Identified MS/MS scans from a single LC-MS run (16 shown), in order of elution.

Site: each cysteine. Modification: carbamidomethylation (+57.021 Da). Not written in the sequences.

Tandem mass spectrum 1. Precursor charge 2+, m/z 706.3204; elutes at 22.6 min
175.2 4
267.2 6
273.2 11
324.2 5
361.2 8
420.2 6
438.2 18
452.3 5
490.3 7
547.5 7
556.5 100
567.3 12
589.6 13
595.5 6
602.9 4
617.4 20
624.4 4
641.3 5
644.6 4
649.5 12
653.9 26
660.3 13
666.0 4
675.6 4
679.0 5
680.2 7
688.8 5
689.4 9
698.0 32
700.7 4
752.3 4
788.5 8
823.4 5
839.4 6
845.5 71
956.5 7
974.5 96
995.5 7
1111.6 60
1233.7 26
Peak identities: y1 +R 175.2 | y3 +GE 361.2 | y4 +E 490.3 | y6 +AV 660.3 | y7 +Q 788.5 | y8 +G 845.5 | y9 +E 974.5 | y10 +H 1111.6 | y10 2+ 556.5 | y11 2+ +W 649.5 | b3 +NWH 438.2 | b4 +E 567.3 | b5 +G 624.4 | b6 +Q 752.3 | b7 +A 823.4 | y9-H2O 956.5 | b3-H2O 420.2 | a2 273.2
Possible sequences: {"NWHEGQAVEGER": "99%"}
Explained intensity: 68%
Bond coverage: 10 of 11

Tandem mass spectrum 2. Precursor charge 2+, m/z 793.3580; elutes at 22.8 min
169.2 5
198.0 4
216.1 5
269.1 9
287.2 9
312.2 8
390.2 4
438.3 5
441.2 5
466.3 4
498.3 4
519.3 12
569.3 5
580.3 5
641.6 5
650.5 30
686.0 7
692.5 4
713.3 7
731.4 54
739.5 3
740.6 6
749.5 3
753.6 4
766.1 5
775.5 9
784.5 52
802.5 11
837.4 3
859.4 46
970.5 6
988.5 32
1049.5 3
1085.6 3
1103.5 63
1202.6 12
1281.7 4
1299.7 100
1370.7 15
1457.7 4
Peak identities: y4 390.2 | y5 +E 519.3 | y7 +PD 731.4 | y8 +A 802.5 | y9 +G 859.4 | y10 +E 988.5 | y11 +D 1103.5 | y12 +V 1202.6 | y13 +P 1299.7 | y13 2+ 650.5 | y14 +A 1370.7 | y14 2+ 686.0 | y15 +S 1457.7 | b2 +QS 216.1 | b3 +A 287.2 | y7-H2O 713.3 | y10-H2O 970.5 | y11-H2O 1085.6 | y13-H2O 1281.7 | b2-H2O 198.0 | b3-H2O 269.1 | b5-NH3 466.3 | b6-H2O 580.3 | b9-H2O 837.4 | b11-H2O 1049.5 | parent-H2O 2+ 784.5
Possible sequences: {"QSAPVDEGAPDESAGR": "99%"}
Explained intensity: 88%
Bond coverage: 11 of 15

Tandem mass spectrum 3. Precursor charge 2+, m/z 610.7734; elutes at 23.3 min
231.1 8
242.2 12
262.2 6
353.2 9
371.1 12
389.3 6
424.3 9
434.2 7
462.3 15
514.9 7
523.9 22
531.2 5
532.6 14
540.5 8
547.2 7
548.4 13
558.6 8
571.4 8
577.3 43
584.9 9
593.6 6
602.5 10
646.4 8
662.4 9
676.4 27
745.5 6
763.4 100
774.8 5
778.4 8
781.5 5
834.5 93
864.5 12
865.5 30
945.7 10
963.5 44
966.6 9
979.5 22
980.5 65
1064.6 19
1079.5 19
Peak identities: y2 +SR 262.2 | y4 +GD 434.2 | y5 +L 547.2 | y6 +D 662.4 | y7 2+ +D 389.3 | y8 +S 864.5 | y9 +D 979.5 | b3 +AAV 242.2 | a7 646.4
Possible sequences: {"AAVDSDDLGDSR": "90%"}
Explained intensity: 12%
Bond coverage: 7 of 11

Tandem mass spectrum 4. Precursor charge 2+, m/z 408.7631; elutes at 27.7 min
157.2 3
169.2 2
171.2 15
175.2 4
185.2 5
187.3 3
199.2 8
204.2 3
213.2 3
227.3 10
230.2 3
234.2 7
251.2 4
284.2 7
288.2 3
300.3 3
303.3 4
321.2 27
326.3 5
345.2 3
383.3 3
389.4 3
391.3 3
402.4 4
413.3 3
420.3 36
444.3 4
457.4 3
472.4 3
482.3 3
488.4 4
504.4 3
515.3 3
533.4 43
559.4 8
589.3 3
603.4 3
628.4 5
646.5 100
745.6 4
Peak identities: y2 +SK 234.2 | y3 +S 321.2 | y4 +V 420.3 | y5 +L 533.4 | y6 +L 646.5 | y7 +V 745.6 | b2 +AV 171.2 | b3 +L 284.2 | y3-H2O 303.3 | y4-H2O 402.4 | y6-H2O 628.4
Possible sequences: {"AVLLVSSK": "99%"}
Explained intensity: 70%
Bond coverage: 6 of 7

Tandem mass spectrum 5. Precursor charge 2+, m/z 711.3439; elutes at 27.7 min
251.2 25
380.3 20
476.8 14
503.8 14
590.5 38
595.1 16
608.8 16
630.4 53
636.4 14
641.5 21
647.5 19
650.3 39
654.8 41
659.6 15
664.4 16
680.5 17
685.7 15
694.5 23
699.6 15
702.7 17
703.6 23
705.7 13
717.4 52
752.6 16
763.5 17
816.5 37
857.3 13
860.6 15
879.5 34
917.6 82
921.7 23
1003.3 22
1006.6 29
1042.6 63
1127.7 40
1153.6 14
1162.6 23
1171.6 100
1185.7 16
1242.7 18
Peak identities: y5 650.3 | y8 +GGD 879.5 | y9 +Y 1042.6 | y10 +E 1171.6 | y11 2+ +H 654.8 | b2 +LH 251.2 | b3 +E 380.3 | y10-H2O 1153.6
Possible sequences: {"LHEYGGDISQFR": "90%"}
Explained intensity: 31%
Bond coverage: 5 of 11

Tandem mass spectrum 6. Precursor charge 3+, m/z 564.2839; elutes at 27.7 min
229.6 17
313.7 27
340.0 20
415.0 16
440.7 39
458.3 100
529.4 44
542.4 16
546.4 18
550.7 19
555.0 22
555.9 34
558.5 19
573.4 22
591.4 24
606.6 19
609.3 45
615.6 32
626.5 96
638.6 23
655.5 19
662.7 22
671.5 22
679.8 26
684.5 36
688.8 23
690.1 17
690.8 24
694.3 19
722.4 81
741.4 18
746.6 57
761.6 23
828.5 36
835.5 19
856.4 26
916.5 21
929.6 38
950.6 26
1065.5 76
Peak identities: y4 458.3 | y5 +A 529.4 | y6 +P 626.5 | y6 2+ 313.7 | y7 +D 741.4 | y8 +D 856.4 | y11 2+ +EIL 606.6 | b6 609.3 | b7 +I 722.4 | b8 +L 835.5 | b9 +D 950.6 | b10 +D 1065.5 | b6-H2O 591.4 | parent-H2O 3+ 558.5
Possible sequences: {"AEAHAEILDDPAPSVR": "99%"}
Explained intensity: 48%
Bond coverage: 8 of 15

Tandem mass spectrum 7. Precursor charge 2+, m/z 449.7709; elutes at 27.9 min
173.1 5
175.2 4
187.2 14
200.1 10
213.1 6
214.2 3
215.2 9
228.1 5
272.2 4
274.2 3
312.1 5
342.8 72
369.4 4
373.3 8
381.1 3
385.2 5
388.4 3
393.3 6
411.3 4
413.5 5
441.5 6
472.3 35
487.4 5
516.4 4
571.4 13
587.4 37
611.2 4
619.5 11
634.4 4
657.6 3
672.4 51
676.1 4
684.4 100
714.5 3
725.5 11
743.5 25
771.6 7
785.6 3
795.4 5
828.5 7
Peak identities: y1 +R 175.2 | y2 +V 274.2 | y3 +V 373.3 | y4 +V 472.3 | y5 +D 587.4 | y6 +P 684.4 | y6 2+ 342.8 | y7 +T 785.6 | y7 2+ 393.3 | b2 +LT 215.2 | b3 +P 312.1 | a2 187.2
Possible sequences: {"LTPDVVVR": "99%"}
Explained intensity: 58%
Bond coverage: 7 of 7

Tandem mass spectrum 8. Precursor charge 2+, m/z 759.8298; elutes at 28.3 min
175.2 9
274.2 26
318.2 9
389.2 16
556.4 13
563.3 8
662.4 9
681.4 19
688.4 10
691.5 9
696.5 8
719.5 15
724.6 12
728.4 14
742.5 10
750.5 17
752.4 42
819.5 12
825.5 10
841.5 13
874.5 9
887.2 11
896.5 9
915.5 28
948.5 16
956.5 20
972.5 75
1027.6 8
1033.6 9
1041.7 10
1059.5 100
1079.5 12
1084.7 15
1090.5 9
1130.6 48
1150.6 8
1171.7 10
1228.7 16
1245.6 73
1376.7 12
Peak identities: y1 +R 175.2 | y5 681.4 | y6 +A 752.4 | y7 +Y 915.5 | y8 +G 972.5 | y9 +S 1059.5 | y10 +A 1130.6 | y11 +D 1245.6 | y12 +M 1376.7 | y13 2+ +A 724.6 | y11-NH3 1228.7 | b3 or y2 274.2 | b4 or y3 389.2
Possible sequences: {"AAMDASGYAYEDVR": "99%"}
Explained intensity: 61%
Bond coverage: 10 of 13

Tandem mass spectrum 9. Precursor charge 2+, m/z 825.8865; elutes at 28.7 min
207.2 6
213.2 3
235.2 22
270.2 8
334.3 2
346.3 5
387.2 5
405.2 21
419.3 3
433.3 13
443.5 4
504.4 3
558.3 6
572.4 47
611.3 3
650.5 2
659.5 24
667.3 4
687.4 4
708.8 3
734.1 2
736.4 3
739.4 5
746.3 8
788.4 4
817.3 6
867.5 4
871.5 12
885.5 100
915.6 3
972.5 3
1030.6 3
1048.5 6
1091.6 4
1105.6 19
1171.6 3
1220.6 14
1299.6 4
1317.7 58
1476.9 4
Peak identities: y4 346.3 | y6 +PE 572.4 | y7 +D 687.4 | y8 +T 788.4 | y9 +P 885.5 | y9 2+ 443.5 | y10 +Y 1048.5 | y11 +G 1105.6 | y12 +D 1220.6 | y13 +P 1317.7 | y13 2+ 659.5 | y14 2+ +V 708.8 | b2 +YA 235.2 | b3 +V 334.3 | y9-H2O 867.5 | y10-H2O 1030.6 | y13-H2O 1299.6 | y13-H2O 2+ 650.5 | a2 207.2
Possible sequences: {"YAVPDGYPTDPEAGAK": "99%"}
Explained intensity: 73%
Bond coverage: 10 of 15

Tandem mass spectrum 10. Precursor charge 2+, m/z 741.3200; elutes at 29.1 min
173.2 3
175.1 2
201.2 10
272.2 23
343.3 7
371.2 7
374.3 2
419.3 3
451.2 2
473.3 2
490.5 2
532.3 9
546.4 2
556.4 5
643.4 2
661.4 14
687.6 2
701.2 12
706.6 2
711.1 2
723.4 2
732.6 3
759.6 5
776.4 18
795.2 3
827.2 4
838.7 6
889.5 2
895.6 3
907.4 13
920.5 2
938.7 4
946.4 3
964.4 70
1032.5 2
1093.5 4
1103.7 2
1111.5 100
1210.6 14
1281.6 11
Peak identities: y1 +R 175.1 | y5 532.3 | y6 +E 661.4 | y7 +D 776.4 | y8 +M 907.4 | y9 +G 964.4 | y10 +F 1111.5 | y10 2+ 556.4 | y11 +V 1210.6 | y12 +A 1281.6 | b2 +AE 201.2 | b3 +A 272.2 | b4 +V 371.2 | y6-H2O 643.4 | y9-H2O 946.4 | y10-H2O 1093.5 | a2 173.2 | a4 343.3 | parent-H2O 2+ 732.6
Possible sequences: {"AEAVFGMDEGGNER": "99%"}
Explained intensity: 83%
Bond coverage: 9 of 13

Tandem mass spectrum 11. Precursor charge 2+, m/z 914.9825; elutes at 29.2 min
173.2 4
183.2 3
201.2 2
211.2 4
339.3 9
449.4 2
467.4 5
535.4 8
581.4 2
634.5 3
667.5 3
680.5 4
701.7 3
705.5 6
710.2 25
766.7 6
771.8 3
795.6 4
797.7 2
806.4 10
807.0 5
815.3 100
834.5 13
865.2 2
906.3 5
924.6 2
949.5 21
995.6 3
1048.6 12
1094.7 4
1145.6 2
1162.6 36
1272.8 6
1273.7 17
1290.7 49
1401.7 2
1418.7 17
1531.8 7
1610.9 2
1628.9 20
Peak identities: y4 535.4 | y5 +V 634.5 | y6 +A 705.5 | y7 +E 834.5 | y8 +D 949.5 | y9 +V 1048.6 | y10 +N 1162.6 | y11 +Q 1290.7 | y12 +K 1418.7 | y12 2+ 710.2 | y13 +L 1531.8 | y13 2+ 766.7 | y14 +P 1628.9 | y14 2+ 815.3 | b2 +TV 201.2 | b6 667.5 | b9 +NVD 995.6 | y10-NH3 1145.6 | y11-H2O 1272.8 | y11-NH3 1273.7 | y12-NH3 1401.7 | y14-H2O 1610.9 | b2-H2O 183.2 | a2 173.2 | y14-H2O 2+ or y14-NH3 2+ 806.4 | parent-H2O 2+ 906.3
Possible sequences: {"TVPLKQNVDEAVSLCR": "99%"}
Explained intensity: 88%
Bond coverage: 11 of 15

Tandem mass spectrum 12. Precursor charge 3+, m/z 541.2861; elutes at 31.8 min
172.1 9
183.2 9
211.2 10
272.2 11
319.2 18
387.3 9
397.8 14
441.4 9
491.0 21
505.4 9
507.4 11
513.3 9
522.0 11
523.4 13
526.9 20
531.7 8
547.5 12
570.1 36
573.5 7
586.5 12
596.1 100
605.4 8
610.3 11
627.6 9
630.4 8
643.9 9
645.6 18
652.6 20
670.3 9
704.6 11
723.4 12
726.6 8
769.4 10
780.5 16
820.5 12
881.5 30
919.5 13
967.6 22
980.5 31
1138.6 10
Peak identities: y2 +PR 272.2 | y5 +QGE 586.5 | y6 +H 723.4 | y7 +G 780.5 | y8 +T 881.5 | y9 +V 980.5 | y9 2+ 491.0 | y10 2+ +I 547.5 | y11 2+ +P 596.1 | y11 3+ 397.8 | y12 2+ +L 652.6 | b2 +GN 172.1 | b3 +F 319.2 | y8 2+ or b9-H2O 2+ 441.4
Possible sequences: {"GNFLPIVTGHQGEPR": "99%"}
Explained intensity: 51%
Bond coverage: 10 of 14

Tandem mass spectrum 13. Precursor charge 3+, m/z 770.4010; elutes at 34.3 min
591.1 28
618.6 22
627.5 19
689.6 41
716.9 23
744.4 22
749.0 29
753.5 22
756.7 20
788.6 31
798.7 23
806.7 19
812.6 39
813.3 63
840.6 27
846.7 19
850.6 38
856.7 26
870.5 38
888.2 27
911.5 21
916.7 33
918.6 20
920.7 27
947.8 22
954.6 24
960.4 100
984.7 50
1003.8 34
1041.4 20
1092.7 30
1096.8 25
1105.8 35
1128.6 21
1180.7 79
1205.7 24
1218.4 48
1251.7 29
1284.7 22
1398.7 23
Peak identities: y7 753.5 | y11 1180.7 | y11 2+ 591.1 | y12 +A 1251.7 | y13 +F 1398.7 | y14 2+ +L 756.7 | y15 2+ +L 813.3 | y22 2+ 1105.8 | b10 911.5 | y22-H2O 2+ 1096.8 | b17-H2O 2+ or b9 798.7
Possible sequences: {"VAAVADSALLFAPSQDGISHSPR": "90%"}
Explained intensity: 29%
Bond coverage: 7 of 22

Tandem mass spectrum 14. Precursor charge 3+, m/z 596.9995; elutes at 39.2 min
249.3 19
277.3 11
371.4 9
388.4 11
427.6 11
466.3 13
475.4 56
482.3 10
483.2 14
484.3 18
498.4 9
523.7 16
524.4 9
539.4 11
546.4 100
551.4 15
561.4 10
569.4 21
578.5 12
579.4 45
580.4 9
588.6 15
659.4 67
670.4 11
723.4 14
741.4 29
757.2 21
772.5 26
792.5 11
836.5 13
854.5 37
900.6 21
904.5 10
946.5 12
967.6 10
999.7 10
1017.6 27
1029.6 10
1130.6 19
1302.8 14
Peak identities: y3 +VNR 388.4 | y4 +S 475.4 | y5 +A 546.4 | y7 +LL 772.5 | y9 +GA 900.6 | y10 +E 1029.6 | y13 +ATT 1302.8 | y15 2+ +PL 757.2 | b2 +YL 277.3 | b9 946.5 | b10 +A 1017.6 | a2 249.3 | y6 or b6 659.4 | y11 or b11 1130.6
Possible sequences: {"YLPLATTEGALLASVNR": "99%"}
Explained intensity: 51%
Bond coverage: 9 of 16

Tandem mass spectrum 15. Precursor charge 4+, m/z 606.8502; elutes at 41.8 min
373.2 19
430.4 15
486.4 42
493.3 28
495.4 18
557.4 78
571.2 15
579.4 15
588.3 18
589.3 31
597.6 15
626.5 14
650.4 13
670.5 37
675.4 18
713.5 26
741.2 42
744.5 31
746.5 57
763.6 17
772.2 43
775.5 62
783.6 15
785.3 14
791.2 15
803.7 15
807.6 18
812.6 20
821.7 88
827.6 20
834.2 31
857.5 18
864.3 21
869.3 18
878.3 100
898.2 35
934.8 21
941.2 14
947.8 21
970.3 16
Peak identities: y3 +TPR 373.2 | y4 +L 486.4 | y5 +A 557.4 | y6 +I 670.5 | y7 +L 783.6 | y13 2+ 741.2 | y15 2+ +SV 834.2 | y16 2+ +Q 898.2 | y17 2+ +V 947.8 | y19 3+ +DK 713.5 | y20 3+ +V 746.5 | y21 3+ +S 775.5 | b14 2+ 772.2 | b15 2+ +V 821.7 | b16 2+ +L 878.3 | b17 2+ +I 934.8 | b18 2+ +A 970.3 | b15-H2O 2+ 812.6 | b16-H2O 2+ 869.3
Possible sequences: {"TSVDKVQSVVDRLDVLIALTPR": "99%"}
Explained intensity: 67%
Bond coverage: 13 of 21

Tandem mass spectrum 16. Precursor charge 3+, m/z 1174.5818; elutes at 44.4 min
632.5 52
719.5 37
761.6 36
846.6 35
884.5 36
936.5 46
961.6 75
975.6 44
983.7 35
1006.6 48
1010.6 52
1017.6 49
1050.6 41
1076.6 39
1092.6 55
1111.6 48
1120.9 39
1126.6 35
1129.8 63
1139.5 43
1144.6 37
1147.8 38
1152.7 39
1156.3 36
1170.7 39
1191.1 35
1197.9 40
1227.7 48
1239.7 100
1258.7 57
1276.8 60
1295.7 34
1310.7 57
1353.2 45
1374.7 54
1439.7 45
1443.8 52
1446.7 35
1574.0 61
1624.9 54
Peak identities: y5 632.5 | y6 +S 719.5 | y8 +NQ 961.6 | y9 +M 1092.6 | y10 +F 1239.7 | y11 +A 1310.7 | y12 +E 1439.7 | y14 +GQ 1624.9 | b12 1129.8 | b13 +F 1276.8 | b12-H2O 1111.6 | b13-H2O 1258.7
Possible sequences: {"IVATGTEGGTELFPITYFGQEAFMNQSPQLFK": "90%"}
Explained intensity: 37%
Bond coverage: 10 of 31

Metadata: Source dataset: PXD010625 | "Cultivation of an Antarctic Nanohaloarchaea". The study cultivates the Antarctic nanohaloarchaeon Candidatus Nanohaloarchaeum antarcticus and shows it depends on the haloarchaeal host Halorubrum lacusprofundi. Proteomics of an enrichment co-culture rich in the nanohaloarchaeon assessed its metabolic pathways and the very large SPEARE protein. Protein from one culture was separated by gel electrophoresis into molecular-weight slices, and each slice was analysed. Experimental condition: run type: fraction series; organism: Candidatus Nanohaloarchaeum antarcticus with Halorubrum lacusprofundi (enrichment co-culture); material: cells (whole cell protein extract); extract: SDS-PAGE gel slice, in-gel trypsin digest; fraction: gel slice 52-95 kDa. Protease used: trypsin. The instrument used was Orbitrap Fusion Lumos. Fragment tolerance: 0.5 m/z.